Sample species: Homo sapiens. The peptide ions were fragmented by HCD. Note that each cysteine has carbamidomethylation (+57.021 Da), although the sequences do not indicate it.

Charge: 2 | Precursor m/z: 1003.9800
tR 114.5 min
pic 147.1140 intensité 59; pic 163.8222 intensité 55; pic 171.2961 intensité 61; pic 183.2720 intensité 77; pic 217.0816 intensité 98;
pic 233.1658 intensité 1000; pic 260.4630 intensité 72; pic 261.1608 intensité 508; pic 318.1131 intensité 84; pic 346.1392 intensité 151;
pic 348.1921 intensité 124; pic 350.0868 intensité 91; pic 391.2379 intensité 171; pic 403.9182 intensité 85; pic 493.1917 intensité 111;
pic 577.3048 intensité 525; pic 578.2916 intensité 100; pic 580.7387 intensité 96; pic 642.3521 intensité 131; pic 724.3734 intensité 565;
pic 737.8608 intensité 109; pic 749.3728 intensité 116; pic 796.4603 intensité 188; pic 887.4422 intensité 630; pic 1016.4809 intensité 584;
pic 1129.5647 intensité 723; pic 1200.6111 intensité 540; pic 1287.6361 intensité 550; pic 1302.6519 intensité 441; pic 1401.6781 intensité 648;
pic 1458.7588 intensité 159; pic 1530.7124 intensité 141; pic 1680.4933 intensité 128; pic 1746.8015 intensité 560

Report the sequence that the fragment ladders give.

The 2+ precursor at m/z 1003.9800 corresponds to a neutral mass of 2005.945 Da.

The y series is read from the C-terminus and starts from water plus a proton (19.018):
y1 147.1140: +128.0962 = K
y3 391.2379: +244.1239 = perhaps F + P, or L/I + M (order unknown)
y(n) 577.3048: +186.0669 = perhaps W, or A + D, or E + G (order unknown)
y(n) 724.3734: +147.0686 = F
y(n) 887.4422: +163.0688 = Y
y(n) 1016.4809: +129.0387 = E
y(n) 1129.5647: +113.0838 = L/I
y(n) 1200.6111: +71.0464 = A
y(n) 1287.6361: +87.0250 = S
y(n) 1401.6781: +114.0420 = N
y(n) 1530.7124: +129.0343 = E
y(n) 1746.8015: +216.0891 = perhaps D + T, or E + S (order unknown)
What remains between the final y ion and the whole peptide (MH+)? 260.15 = perhaps F + L/I (order unknown)

b ladder (N-terminus first), start = proton (1.007):
b2 261.1608: +260.1535 = perhaps F + L/I (order unknown)
b3 348.1921: +87.0313 = S

Between the cleavages of b 348.1921 and y 1530.7124, by the precursor mass: 129.06 = E

Putting the steps together: <260.1535>SEENSALEYF<186.0669><244.1239>K. This is not a full sequence. L = Leu or Ile.

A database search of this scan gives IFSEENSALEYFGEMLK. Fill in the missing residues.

IF weighs 260.152, for the gap of 260.1535.
GE weighs 186.064, for the gap of 186.0669.
ML weighs 244.125, for the gap of 244.1239.
The peptide's calculated mass is 2005.934 Da.

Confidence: firm
Annotated peaks: 147.1140 = y1, 217.0816 = internal SE, 233.1658 = a2, 261.1608 = b2, 318.1131 = internal GEM, 348.1921 = b3, 391.2379 = y3, 493.1917 = internal FSEE, 577.3048 = y5, 724.3734 = y6, 887.4422 = y7, 1016.4809 = y8, 1129.5647 = y9, 1200.6111 = y10, 1287.6361 = y11, 1401.6781 = y12, 1530.7124 = y13, 1746.8015 = y15